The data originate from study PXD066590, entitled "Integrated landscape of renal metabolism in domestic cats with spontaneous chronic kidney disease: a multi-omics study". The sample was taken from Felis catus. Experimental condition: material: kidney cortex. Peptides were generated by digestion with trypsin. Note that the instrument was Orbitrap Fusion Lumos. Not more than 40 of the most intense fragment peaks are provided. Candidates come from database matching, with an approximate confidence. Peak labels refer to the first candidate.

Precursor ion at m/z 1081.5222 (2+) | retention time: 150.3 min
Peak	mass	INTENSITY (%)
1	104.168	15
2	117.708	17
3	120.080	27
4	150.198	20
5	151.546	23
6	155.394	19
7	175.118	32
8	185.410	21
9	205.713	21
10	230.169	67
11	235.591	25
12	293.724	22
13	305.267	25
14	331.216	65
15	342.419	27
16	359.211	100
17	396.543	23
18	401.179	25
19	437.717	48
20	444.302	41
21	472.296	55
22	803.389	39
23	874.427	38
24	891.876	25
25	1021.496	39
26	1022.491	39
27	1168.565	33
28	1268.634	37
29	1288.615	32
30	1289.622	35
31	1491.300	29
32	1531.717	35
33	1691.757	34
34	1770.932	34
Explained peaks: 359.21 -> b1+, 230.17 -> tag ion, 331.22 -> a1+, 472.30 -> b2+, 444.30 -> a2+, 1022.49 -> b7+ iso1, 1021.50 -> b7+, 803.39 -> b5+, 874.43 -> b6+, 1289.62 -> y10+ iso1, 1168.57 -> b8+, 175.12 -> y1+, 1288.62 -> y10+, 120.08 -> immonium F, 401.18 -> y3-NH3+
Top candidate: (+229.16)-ELC(+57.02)GNAFFVLC(+57.02)GFNER
How sure: strong, 90%
Mods: a TMT 6/10/11-plex tag on the N-terminus, carbamidomethylation on C3 and carbamidomethylation on C11
Molecular formula: C93[13C]4H145N24[15N]O27S2
Calculated monoisotopic mass: 2161.0288 Da
Precursor error: +0.5 ppm
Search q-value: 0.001
Precursor neutral mass: 2161.030 Da
Order not shown by the fragments: C3-N5, V9-E15